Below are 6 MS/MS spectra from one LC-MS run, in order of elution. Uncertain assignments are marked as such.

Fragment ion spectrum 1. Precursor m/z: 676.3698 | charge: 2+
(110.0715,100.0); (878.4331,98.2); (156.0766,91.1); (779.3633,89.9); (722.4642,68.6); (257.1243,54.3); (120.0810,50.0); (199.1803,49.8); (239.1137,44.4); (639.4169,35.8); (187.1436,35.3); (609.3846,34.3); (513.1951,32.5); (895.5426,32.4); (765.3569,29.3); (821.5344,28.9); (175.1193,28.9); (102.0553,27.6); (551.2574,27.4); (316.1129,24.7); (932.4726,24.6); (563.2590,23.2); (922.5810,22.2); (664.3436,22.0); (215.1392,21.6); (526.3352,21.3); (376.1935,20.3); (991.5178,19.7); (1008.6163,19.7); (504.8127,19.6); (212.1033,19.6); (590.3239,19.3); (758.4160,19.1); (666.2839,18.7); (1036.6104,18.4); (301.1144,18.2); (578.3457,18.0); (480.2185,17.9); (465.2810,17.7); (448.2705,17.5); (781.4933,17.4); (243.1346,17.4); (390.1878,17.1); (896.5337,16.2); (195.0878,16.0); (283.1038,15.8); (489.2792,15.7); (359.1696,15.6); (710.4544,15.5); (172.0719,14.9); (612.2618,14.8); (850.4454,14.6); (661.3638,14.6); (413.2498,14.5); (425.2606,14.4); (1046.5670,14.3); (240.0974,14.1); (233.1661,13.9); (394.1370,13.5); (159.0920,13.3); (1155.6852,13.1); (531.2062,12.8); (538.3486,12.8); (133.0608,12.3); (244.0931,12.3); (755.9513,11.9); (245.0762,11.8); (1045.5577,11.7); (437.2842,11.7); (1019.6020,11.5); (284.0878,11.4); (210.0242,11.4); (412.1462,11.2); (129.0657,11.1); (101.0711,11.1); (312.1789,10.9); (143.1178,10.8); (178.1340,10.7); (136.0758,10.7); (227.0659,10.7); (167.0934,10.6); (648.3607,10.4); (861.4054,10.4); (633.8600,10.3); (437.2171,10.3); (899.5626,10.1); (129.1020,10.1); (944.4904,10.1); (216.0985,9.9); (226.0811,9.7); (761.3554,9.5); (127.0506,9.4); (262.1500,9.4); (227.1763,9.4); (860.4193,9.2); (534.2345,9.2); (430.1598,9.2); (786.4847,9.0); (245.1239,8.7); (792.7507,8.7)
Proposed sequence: [Formyl]-TDANTVLALIHR (85%)
Explained peaks: 175.1193 is y1+, 312.1789 is y2+, 425.2606 is y3+, 538.3486 is y4+, 609.3846 is y5+, 722.4642 is y6+, 821.5344 is y7+, 922.5810 is y8+, 1036.6104 is y9+, 245.0762 is b2+, 316.1129 is b3+, 430.1598 is b4+, 531.2062 is b5+, 1019.6020 is y9-NH3+, 227.0659 is b2-H2O+, 412.1462 is b4-H2O+, 513.1951 is b5-H2O+, 612.2618 is b6-H2O+, 102.0553 is a1+, 301.1144 is int(DAN), 110.0715 is immonium H

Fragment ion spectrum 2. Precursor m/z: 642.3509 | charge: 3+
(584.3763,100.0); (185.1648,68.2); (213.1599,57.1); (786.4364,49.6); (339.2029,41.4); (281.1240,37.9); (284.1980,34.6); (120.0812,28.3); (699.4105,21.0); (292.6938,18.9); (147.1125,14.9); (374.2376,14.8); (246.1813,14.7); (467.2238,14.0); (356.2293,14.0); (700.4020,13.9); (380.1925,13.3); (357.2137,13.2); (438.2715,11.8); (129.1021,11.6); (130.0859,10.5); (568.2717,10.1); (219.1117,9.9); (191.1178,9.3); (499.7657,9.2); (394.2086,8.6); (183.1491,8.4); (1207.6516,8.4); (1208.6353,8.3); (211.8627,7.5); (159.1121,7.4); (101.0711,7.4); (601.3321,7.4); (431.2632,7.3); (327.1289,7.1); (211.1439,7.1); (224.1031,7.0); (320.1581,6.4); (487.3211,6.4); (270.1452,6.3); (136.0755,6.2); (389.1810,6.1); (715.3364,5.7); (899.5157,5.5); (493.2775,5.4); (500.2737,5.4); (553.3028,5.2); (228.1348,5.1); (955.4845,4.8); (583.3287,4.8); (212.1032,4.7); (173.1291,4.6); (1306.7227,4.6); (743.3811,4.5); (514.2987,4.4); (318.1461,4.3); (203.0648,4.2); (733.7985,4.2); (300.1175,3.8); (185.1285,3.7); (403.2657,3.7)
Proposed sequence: VLAFT[Dehydrated]SVGDGPLSDPIQVK (35%); VLAFTS[Dehydrated]VGDGPLSDPIQVK (30%); VLAFTSVGD[Dehydrated]GPLSDPIQVK (20%)
Too few site-determining ions to place the modification firmly.
Explained peaks under the best match: 147.1125 is y1+, 246.1813 is y2+, 374.2376 is y3+, 487.3211 is y4+, 584.3763 is y5+, 292.6938 is y5++, 699.4105 is y6+, 786.4364 is y7+, 899.5157 is y8+, 213.1599 is b2+, 284.1980 is b3+, 431.2632 is b4+, 514.2987 is b5+, 601.3321 is b6+, 700.4020 is b7+, 129.1021 is y1-H2O+, 130.0859 is y1-NH3+, 356.2293 is y3-H2O+, 357.2137 is y3-NH3+, 1207.6516 is y12-H2O+, 1306.7227 is y13-H2O+, 583.3287 is b6-H2O+, 1208.6353 is b13-H2O+, 185.1648 is a2+, 183.1491 is int(PL-CO), 185.1285 is int(LA), 191.1178 is int(AF-CO), 203.0648 is int(SD), 211.1439 is int(PL), 219.1117 is int(AF), 228.1348 is int(QV), 270.1452 is int(T[Dehydrated]SV), 300.1175 is int(SDP), 318.1461 is int(FT[Dehydrated]S), 327.1289 is int(GDGP), 339.2029 is int(PIQ), 389.1810 is int(AFT[Dehydrated]S), 438.2715 is int(PIQV), 101.0711 is immonium Q, 120.0812 is immonium F

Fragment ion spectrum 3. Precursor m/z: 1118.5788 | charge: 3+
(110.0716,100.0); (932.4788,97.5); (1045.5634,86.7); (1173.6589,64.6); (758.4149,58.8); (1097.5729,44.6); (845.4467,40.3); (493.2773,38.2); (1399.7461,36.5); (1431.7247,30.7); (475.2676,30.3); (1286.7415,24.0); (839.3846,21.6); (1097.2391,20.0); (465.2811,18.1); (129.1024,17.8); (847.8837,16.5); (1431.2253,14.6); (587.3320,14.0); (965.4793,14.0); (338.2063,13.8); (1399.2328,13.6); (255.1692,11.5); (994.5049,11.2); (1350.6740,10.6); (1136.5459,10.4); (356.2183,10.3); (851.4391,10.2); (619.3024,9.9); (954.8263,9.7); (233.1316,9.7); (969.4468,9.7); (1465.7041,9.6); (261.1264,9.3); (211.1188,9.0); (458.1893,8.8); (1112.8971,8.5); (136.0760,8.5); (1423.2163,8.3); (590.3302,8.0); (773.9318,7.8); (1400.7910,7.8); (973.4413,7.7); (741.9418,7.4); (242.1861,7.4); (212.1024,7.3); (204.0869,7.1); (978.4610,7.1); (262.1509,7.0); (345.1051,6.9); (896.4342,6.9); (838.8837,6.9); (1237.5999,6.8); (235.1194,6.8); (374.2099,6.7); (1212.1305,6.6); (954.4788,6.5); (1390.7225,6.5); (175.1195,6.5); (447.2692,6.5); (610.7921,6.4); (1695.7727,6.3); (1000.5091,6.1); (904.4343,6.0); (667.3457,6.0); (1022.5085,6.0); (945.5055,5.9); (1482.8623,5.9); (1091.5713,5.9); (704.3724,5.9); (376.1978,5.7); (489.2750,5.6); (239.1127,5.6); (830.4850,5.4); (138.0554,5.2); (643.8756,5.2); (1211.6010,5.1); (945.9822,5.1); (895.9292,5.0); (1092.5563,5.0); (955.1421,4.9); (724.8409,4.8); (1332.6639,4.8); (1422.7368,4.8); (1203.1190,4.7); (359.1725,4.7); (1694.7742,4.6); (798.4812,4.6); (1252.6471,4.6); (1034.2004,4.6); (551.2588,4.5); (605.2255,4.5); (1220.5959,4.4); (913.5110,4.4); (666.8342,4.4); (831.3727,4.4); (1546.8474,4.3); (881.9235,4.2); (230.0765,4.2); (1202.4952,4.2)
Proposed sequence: [Formyl]-IITHPNFNGNTLDNDIM[Oxidation]LIKLSSPATLNSR (75%)
Explained peaks: 175.1195 is y1+, 262.1509 is y2+, 376.1978 is y3+, 489.2750 is y4+, 758.4149 is y7+, 845.4467 is y8+, 932.4788 is y9+, 1045.5634 is y10+, 1173.6589 is y11+, 587.3320 is y11++, 1286.7415 is y12+, 643.8756 is y12++, 1546.8474 is y14+, 773.9318 is y14++, 830.4850 is y15++, 1431.2253 is y26++, 255.1692 is b2+, 356.2183 is b3+, 493.2773 is b4+, 590.3302 is b5+, 704.3724 is b6+, 851.4391 is b7+, 965.4793 is b8+, 1022.5085 is b9+, 1136.5459 is b10+, 1237.5999 is b11+, 619.3024 is b11++, 1350.6740 is b12+, 1465.7041 is b13+, 1694.7742 is b15+, 847.8837 is b15++, 904.4343 is b16++, 1482.8623 is y14-CH4SO+, 798.4812 is y15-CH4SO++, 1399.2328 is y26-CH4SO++, 338.2063 is b3-H2O+, 475.2676 is b4-H2O+, 610.7921 is b11-NH3++, 1332.6639 is b12-H2O+, 666.8342 is b12-H2O++, 724.8409 is b13-NH3++, 838.8837 is b15-H2O++, 839.3846 is b15-NH3++, 895.9292 is b16-NH3++, 969.4468 is b17-NH3++, 1203.1190 is b21-NH3++, 465.2811 is a4+, 994.5049 is a9+, 1097.2391 is precursor-CH4SO+++, 1112.8971 is precursor-NH3+++, 211.1188 is int(TH-CO), 212.1024 is int(PN), 230.0765 is int(DN), 233.1316 is int(IM[Oxidation]-CO), 235.1194 is int(HP), 239.1127 is int(TH), 242.1861 is int(IK), 261.1264 is int(IM[Oxidation]), 345.1051 is int(DND), 359.1725 is int(PNF), 374.2099 is int(IM[Oxidation]L), 458.1893 is int(LDND), 110.0716 is immonium H, 896.4342 is b16-NH3++ isotope, 1097.5729 is precursor-CH4SO+++ isotope, 1399.7461 is y26-CH4SO++ isotope, 1431.7247 is y26++ isotope, 1695.7727 is b15+ isotope

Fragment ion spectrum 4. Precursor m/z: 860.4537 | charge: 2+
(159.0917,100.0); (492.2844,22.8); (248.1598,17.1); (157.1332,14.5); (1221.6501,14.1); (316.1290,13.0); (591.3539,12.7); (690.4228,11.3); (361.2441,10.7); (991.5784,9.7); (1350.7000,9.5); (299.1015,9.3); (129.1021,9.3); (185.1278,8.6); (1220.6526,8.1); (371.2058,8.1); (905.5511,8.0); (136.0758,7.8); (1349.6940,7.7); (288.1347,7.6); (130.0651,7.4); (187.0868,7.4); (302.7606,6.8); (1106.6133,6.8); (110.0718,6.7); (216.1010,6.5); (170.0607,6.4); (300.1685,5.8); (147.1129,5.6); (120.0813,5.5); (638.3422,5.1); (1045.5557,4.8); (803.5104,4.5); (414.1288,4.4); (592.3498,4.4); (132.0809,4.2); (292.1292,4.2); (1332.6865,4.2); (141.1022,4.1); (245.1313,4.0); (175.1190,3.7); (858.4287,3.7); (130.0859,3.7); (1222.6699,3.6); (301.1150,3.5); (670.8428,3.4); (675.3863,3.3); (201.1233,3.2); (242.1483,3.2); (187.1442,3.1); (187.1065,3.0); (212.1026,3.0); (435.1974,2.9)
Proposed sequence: ALWENN[Deamidated]STIVVMLTK (95%)
Explained peaks: 147.1129 is y1+, 248.1598 is y2+, 361.2441 is y3+, 492.2844 is y4+, 591.3539 is y5+, 690.4228 is y6+, 803.5104 is y7+, 991.5784 is y9+, 1106.6133 is y10+, 1220.6526 is y11+, 1349.6940 is y12+, 185.1278 is b2+, 371.2058 is b3+, 129.1021 is y1-H2O+, 130.0859 is y1-NH3+, 1332.6865 is y12-NH3+, 157.1332 is a2+, 245.1313 is int(ML), 288.1347 is int(WE-CO), 300.1685 is int(LW), 316.1290 is int(WE), 159.0917 is immonium W, 1350.7000 is y12+ isotope

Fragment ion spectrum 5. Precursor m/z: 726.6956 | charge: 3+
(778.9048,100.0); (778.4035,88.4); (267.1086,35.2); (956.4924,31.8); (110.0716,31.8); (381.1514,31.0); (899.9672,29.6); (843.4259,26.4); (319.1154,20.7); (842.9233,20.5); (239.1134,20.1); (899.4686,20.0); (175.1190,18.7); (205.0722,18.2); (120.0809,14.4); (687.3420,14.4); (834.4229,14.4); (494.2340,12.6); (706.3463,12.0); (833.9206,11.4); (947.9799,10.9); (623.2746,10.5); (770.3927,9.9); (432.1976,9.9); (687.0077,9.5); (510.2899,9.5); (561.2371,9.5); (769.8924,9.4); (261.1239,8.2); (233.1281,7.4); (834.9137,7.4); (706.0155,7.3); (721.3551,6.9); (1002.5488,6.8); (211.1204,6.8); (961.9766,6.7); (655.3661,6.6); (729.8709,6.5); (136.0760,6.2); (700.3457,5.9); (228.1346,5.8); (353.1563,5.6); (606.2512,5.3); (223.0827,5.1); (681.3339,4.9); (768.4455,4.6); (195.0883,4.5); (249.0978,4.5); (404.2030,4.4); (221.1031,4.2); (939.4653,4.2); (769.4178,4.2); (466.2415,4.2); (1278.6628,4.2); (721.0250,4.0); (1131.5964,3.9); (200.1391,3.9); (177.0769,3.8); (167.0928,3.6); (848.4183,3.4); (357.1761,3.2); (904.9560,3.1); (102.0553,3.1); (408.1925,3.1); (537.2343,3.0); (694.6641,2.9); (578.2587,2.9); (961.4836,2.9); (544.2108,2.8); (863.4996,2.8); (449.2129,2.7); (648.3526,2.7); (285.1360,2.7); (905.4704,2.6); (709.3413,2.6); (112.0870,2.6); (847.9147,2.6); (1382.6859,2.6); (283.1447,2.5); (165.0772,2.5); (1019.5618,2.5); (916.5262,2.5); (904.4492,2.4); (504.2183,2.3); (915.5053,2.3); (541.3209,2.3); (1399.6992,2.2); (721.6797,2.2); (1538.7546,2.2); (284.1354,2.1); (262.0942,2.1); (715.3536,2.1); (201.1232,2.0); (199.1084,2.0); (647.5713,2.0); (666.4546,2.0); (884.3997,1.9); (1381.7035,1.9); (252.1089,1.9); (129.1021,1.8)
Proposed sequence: [Formyl]-THNLEPYFESFINNLRR (85%)
Explained peaks: 175.1190 is y1+, 1019.5618 is y8+, 510.2899 is y8++, 648.3526 is y10++, 729.8709 is y11++, 778.4035 is y12++, 842.9233 is y13++, 899.4686 is y14++, 956.4924 is y15++, 267.1086 is b2+, 381.1514 is b3+, 494.2340 is b4+, 623.2746 is b5+, 541.3209 is y4-NH3+, 655.3661 is y5-NH3+, 768.4455 is y6-NH3+, 915.5053 is y7-NH3+, 1002.5488 is y8-NH3+, 1131.5964 is y9-NH3+, 1278.6628 is y10-NH3+, 721.3551 is y11-NH3++, 1538.7546 is y12-NH3+, 769.8924 is y12-NH3++, 833.9206 is y13-H2O++, 834.4229 is y13-NH3++, 947.9799 is y15-NH3++, 249.0978 is b2-H2O+, 606.2512 is b5-NH3+, 102.0553 is a1+, 239.1134 is a2+, 353.1563 is a3+, 466.2415 is a4+, 721.0250 is precursor-NH3+++, 200.1391 is int(NL-CO), 228.1346 is int(NL), 233.1281 is int(PY-CO), 252.1089 is int(HN), 261.1239 is int(PY), 357.1761 is int(NLE), 408.1925 is int(PYF), 537.2343 is int(EPYF), 110.0716 is immonium H, 112.0870 is immonium R-NH3, 120.0809 is immonium F, 136.0760 is immonium Y, 770.3927 is y12-NH3++ isotope, 778.9048 is y12++ isotope, 843.4259 is y13++ isotope, 899.9672 is y14++ isotope

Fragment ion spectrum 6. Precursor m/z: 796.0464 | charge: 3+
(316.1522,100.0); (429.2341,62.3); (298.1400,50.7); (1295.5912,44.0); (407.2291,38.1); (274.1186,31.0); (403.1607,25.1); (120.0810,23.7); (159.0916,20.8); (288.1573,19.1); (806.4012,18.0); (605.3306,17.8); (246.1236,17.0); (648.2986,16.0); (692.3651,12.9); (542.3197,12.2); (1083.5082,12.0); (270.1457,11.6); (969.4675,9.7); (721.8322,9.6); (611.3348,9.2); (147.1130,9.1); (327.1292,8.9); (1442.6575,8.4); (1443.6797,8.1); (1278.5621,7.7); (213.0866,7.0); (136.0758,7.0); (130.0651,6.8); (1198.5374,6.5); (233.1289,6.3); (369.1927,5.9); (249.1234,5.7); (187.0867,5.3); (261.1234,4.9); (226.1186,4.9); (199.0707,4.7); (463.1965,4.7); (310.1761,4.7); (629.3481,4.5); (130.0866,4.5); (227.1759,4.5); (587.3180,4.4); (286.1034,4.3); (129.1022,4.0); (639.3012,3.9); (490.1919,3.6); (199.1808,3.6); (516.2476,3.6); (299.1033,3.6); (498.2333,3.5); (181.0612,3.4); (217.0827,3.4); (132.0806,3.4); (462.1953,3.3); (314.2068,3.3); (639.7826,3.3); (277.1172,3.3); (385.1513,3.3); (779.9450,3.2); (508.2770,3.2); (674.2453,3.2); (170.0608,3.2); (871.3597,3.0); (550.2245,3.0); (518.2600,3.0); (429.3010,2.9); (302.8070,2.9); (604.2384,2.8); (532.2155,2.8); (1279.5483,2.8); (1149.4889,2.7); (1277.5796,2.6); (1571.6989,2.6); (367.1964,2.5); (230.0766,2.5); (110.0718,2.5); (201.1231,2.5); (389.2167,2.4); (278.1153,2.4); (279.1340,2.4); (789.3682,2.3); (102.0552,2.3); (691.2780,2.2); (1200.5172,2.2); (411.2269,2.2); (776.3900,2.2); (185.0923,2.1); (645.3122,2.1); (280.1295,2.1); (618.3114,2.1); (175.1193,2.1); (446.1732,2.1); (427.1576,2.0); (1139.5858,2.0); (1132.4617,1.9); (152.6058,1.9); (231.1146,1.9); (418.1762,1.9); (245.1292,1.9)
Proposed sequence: [Formyl]-TSVLLSWEFPDNYNSPTPYK (85%)
Explained peaks: 147.1130 is y1+, 310.1761 is y2+, 407.2291 is y3+, 508.2770 is y4+, 605.3306 is y5+, 692.3651 is y6+, 806.4012 is y7+, 969.4675 is y8+, 1083.5082 is y9+, 1198.5374 is y10+, 1295.5912 is y11+, 648.2986 is y11++, 1442.6575 is y12+, 721.8322 is y12++, 1571.6989 is y13+, 217.0827 is b2+, 316.1522 is b3+, 429.2341 is b4+, 542.3197 is b5+, 629.3481 is b6+, 129.1022 is y1-H2O+, 130.0866 is y1-NH3+, 389.2167 is y3-H2O+, 587.3180 is y5-H2O+, 1277.5796 is y11-H2O+, 1278.5621 is y11-NH3+, 639.7826 is y11-NH3++, 199.0707 is b2-H2O+, 298.1400 is b3-H2O+, 411.2269 is b4-H2O+, 611.3348 is b6-H2O+, 102.0552 is a1+, 288.1573 is a3+, 185.0923 is int(SP), 199.1808 is int(LL-CO), 201.1231 is int(LS), 213.0866 is int(PD), 227.1759 is int(LL), 230.0766 is int(DN), 233.1289 is int(PY-CO), 245.1292 is int(FP), 246.1236 is int(SW-CO), 249.1234 is int(EF-CO), 261.1234 is int(PY), 274.1186 is int(SW), 277.1172 is int(EF), 278.1153 is int(NY), 314.2068 is int(LLS), 327.1292 is int(PDN), 385.1513 is int(SWE-H2O), 403.1607 is int(SWE), 462.1953 is int(YNSP), 463.1965 is int(WEF), 490.1919 is int(PDNY), 516.2476 is int(LSWE), 604.2384 is int(PDNYN), 120.0810 is immonium F, 136.0758 is immonium Y, 159.0916 is immonium W

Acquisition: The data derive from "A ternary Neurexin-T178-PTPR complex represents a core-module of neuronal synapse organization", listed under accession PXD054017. The study's record names Mus musculus and Rattus norvegicus. The sample: genotype: T178B knockdown (shRNA); treatment: affinity purification with anti-PTPRS; method: Q Exactive HF-X, HCD top25. Protease: trypsin.